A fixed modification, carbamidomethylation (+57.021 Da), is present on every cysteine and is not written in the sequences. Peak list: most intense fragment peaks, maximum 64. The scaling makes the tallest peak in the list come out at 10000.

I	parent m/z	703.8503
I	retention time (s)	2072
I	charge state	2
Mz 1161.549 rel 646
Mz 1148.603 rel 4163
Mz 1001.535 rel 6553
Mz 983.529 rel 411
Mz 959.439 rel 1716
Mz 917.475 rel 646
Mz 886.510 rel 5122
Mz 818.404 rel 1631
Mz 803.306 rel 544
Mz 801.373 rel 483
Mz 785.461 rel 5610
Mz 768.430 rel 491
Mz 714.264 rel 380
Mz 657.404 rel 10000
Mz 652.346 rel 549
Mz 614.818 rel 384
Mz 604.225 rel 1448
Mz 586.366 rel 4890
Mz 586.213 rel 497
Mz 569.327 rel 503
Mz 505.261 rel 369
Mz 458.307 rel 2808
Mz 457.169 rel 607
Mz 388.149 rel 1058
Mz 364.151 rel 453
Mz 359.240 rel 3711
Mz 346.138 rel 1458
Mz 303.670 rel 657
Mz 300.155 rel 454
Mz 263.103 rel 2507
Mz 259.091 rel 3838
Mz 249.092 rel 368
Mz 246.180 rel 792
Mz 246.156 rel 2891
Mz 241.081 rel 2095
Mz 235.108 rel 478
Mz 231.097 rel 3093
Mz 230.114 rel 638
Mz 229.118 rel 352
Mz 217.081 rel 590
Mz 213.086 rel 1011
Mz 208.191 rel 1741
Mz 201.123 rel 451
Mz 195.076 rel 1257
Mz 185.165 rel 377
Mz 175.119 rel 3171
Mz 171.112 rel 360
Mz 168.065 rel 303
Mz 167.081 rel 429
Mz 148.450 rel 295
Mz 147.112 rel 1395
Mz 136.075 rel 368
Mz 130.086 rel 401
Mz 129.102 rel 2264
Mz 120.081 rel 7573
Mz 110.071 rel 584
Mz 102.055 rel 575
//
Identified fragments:
175.119,y1
246.156,y2
359.240,y3
458.307,y4
586.366,y5
657.404,y6
785.461,y7
886.510,y8
1001.535,y9
1148.603,y10
259.091,b2
1161.549,b10
768.430,y7-NH3
983.529,y9-H2O
241.081,b2-H2O
388.149,b3-H2O
604.225,b5-H2O
102.055,a1
231.097,a2
217.081,int. DT
230.114,int. TQ
235.108,int. FD-CO
263.103,int. FD
346.138,int. FDT-H2O
364.151,int. FDT
120.081,immonium F
Top candidate: EEFDTQAQVLAR [99%]
Mods: none
Precursor error: +1.6 ppm
Backbone bonds with an ion: 10 of 11
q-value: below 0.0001
Neutral mass: 1405.686 Da
Stretches of unproven order: none

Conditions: Sample origin: Burkholderia sp. H5.7(2011). The sample: strain: SRS-46; genome: SAMN08567954; material: cells; treatment: uranyl nitrate; dose: 1000 µM uranium; time: 1 day; medium: 4 M medium with 0.04% yeast extract. The proteins were cleaved with trypsin. MS used: Q Exactive.